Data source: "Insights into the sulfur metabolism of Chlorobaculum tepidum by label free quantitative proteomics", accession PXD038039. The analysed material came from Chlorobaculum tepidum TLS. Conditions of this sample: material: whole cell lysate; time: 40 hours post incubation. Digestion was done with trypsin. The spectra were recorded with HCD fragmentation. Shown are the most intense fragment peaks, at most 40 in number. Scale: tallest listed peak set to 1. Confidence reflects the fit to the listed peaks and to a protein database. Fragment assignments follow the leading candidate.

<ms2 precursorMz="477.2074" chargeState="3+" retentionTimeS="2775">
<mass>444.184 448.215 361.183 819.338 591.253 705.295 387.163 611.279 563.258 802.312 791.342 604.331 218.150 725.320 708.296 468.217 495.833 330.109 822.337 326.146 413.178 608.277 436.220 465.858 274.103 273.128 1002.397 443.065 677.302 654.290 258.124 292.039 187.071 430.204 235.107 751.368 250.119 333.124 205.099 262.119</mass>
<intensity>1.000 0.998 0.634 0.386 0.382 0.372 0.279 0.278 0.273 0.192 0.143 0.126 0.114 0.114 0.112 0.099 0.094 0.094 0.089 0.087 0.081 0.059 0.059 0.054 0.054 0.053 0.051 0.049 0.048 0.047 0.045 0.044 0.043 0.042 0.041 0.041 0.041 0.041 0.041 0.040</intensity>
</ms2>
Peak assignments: 187.071: internal GE, 205.099: internal GF, 262.119: internal FN, 274.103: internal SGE, 361.183: y3, 387.163: b3, 430.204: y4-H2O, 444.184: b4, 448.215: y4, 563.258: a5, 591.253: b5, 611.279: y5, 677.302: a6, 705.295: b6, 708.296: y6-NH3, 725.320: y6, 791.342: a7, 802.312: b7-NH3, 819.338: b7, 822.337: y7-NH3
Hits: {"RDDGFNNYSGER": 0.99}
Error: -1.0 ppm | Explained intensity: 81% | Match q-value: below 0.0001 | Taxon: Chlorobaculum tepidum | Order not shown by the fragments: R1-D3, G10-R12